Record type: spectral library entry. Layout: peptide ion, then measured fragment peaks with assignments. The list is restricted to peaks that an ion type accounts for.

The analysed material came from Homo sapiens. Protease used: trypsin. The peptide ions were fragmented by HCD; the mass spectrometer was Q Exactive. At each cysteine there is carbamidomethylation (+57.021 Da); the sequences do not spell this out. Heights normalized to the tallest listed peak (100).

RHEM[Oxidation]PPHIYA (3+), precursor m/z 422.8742
MZ=136.076|INT=100 immonium Y; MZ=110.072|INT=51 immonium H; MZ=451.210|INT=40 b7²⁺; MZ=570.247|INT=33 b4; MZ=334.153|INT=26 b5²⁺; MZ=285.627|INT=25 b4²⁺; MZ=253.119|INT=23 y2; MZ=102.056|INT=13 immonium E
MZ=207.125|INT=13 int PH-CO; MZ=294.168|INT=13 b2; MZ=506.248|INT=12 b4-CH4SO; MZ=212.109|INT=11 b3²⁺; MZ=235.122|INT=6 int PH; MZ=147.588|INT=5 b2²⁺; MZ=251.151|INT=5 int HI; MZ=112.088|INT=5 immonium R-NH3
MZ=697.366|INT=5 y6; MZ=223.155|INT=4 int HI-CO; MZ=667.297|INT=3 b5
Conf.: probable, 95%